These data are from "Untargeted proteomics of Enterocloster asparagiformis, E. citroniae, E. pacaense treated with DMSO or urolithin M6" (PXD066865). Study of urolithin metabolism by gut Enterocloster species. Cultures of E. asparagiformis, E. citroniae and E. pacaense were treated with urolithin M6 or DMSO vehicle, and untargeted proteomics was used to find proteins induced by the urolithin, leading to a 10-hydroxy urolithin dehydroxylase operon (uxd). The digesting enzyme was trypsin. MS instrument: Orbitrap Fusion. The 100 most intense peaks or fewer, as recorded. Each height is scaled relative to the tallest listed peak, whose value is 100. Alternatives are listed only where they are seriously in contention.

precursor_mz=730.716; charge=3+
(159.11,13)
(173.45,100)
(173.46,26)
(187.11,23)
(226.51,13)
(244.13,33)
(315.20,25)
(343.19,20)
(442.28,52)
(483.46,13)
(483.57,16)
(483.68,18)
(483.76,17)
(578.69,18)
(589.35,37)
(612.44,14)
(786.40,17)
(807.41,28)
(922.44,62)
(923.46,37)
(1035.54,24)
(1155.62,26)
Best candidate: SVGVPMETGILAIDSMFPIGR
Conf.: probable
Calculated mass: 2189.1224 Da
Share of listed intensity explained: 54%
Cleavages seen: 8 of 20
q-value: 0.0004
Neutral mass: 2189.126 Da
Stretches of unproven order: S1-V2, P5-A12, S15-M16, P18-R21
Interpreted peaks:
m/z 442.28: y4
m/z 589.35: y5
m/z 807.41: y7
m/z 922.44: y8
m/z 1035.54: y9
m/z 187.11: b2
m/z 244.13: b3
m/z 343.19: b4
m/z 1155.62: b12
m/z 159.11: a2
m/z 315.20: a4